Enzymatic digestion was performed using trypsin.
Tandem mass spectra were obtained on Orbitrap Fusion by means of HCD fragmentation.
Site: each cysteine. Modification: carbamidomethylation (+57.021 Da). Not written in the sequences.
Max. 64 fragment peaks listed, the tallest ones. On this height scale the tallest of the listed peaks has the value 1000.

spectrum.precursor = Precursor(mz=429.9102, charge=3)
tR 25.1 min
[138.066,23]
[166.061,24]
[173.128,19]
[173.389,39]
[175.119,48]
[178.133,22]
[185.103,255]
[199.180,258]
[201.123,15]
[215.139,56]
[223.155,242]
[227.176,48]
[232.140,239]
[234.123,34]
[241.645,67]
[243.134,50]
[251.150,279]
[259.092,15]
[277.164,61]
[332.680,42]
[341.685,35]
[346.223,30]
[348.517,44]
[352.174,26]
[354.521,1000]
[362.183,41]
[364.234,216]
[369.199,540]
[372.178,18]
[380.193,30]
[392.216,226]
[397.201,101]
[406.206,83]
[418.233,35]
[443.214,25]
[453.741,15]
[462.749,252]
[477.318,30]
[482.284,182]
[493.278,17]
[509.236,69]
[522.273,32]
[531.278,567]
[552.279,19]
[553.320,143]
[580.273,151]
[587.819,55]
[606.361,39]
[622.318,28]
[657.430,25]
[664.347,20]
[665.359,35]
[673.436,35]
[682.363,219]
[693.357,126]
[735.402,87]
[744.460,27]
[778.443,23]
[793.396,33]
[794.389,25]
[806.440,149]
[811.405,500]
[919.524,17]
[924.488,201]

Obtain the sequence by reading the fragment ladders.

The precursor at m/z 429.9102, charge 3+, has a neutral mass of 1286.709 Da.

y series (read from the C-terminus; start 19.018, water plus a proton):
y1 175.119: +156.101 = R
y2 232.140: +57.021 = G
y3 369.199: +137.059 = H
y4 482.284: +113.085 = L/I
y5 553.320: +71.036 = A
y6 682.363: +129.043 = E
y7 811.405: +129.042 = E
y8 924.488: +113.083 = L/I
Beyond the last y ion, up to the whole peptide (MH+): 363.23 = a gap (residues unknown)

The b ions, taken from the N-terminus, build up from a proton (1.007):
b2 227.176: +226.169 = a mass that would fit L/I + L/I
b3 364.234: +137.058 = H
b4 477.318: +113.084 = L/I
b5 606.361: +129.043 = E
b6 735.402: +129.041 = E
b7 806.440: +71.038 = A
b8 919.524: +113.084 = L/I
Whole peptide (MH+, less water) minus the last b ion: 350.18 = a gap (residues unknown)

Reading, N- to C-terminus: [226.169 Da]HLEEALHGR (unresolved stretches are given as masses). L is written for L/I.

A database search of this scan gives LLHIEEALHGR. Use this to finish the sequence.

226.169 = LL (calculated 226.168)
Total: 1286.710 Da calculated, 1286.709 Da from the precursor.

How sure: almost certain
Assigned peaks: 354.521 (y9^3); 531.278 (y9^2); 369.199 (y3); 811.405 (y7); 251.150 (internal LH); 199.180 (a2); 185.103 (y3^2); 462.749 (y8^2); 223.155 (internal LH-28); 232.140 (y2); 392.216 (y10^3); 682.363 (y6); 364.234 (b3); 924.488 (y8); 482.284 (y4); 806.440 (b7); 553.320 (y5); 397.201 (y7-18^2); 735.402 (b6); 406.206 (y7^2); 509.236 (internal HIEE); 241.645 (y4^2); 277.164 (y5^2); 215.139 (internal IE-28); 587.819 (y10^2); 243.134 (internal IE); 227.176 (b2); 175.119 (y1); 332.680 (y6-18^2); 362.183 (internal HIE-18); 606.361 (b5); 341.685 (y6^2); 793.396 (y7-18); 522.273 (y9-18^2); 380.193 (internal HIE); 346.223 (b3-18); 477.318 (b4); 352.174 (y3-17); 443.214 (internal IEEA); 778.443 (a7); 664.347 (y6-18); 372.178 (internal IEE); 493.278 (internal LHIE); 919.524 (b8); 453.741 (y8-18^2); 259.092 (internal EE)